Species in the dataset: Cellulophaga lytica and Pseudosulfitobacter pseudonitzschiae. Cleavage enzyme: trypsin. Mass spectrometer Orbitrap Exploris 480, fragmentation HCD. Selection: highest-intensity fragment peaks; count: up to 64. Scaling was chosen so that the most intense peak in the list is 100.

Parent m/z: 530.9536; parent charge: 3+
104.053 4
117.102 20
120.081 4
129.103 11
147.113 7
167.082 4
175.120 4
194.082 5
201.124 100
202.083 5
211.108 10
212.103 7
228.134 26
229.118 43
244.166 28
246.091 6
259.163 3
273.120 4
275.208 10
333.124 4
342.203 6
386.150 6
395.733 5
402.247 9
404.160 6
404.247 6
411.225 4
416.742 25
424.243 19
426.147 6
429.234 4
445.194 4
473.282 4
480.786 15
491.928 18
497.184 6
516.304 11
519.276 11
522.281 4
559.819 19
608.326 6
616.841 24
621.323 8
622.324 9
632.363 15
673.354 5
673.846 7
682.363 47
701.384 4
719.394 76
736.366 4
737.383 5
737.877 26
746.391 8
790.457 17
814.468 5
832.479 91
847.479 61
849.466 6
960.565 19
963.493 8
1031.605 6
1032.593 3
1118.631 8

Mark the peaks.
175.120 → y(1) +R
402.247 → y(4) +GGL
790.457 → y(7) +PYK
395.733 → y(7) 2+
847.479 → y(8) +G
424.243 → y(8) 2+
960.565 → y(9) +I
480.786 → y(9) 2+
1031.605 → y(10) +A
516.304 → y(10) 2+
1118.631 → y(11) +S
559.819 → y(11) 2+
616.841 → y(12) 2+ +N
682.363 → y(13) 2+ +M
746.391 → y(14) 2+ +Q
228.134 → b(2) +VQ
608.326 → y(12)-NH3 2+
673.354 → y(13)-H2O 2+
673.846 → y(13)-NH3 2+
737.383 → y(14)-H2O 2+
737.877 → y(14)-NH3 2+
211.108 → b(2)-NH3
273.120 → internal NSA
333.124 → internal MNS
404.160 → internal MNSA
104.053 → M immonium

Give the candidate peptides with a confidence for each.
{"VQMNSAIGPYKGGLR": "99%"}

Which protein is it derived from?
Glutamate dehydrogenase (Celly_1066, F0REU0, Cellulophaga lytica), residues 80 to 94.

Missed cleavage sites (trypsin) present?
No cut occurred after K11, so the count is 1.

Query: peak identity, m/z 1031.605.
Ion: y(10). m/z: 1031.605. Corresponds to the last 10 residues (AIGPYKGGLR), charge 1+.

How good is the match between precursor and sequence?
Calculated m/z 530.9522 implies an error of +2.6 ppm.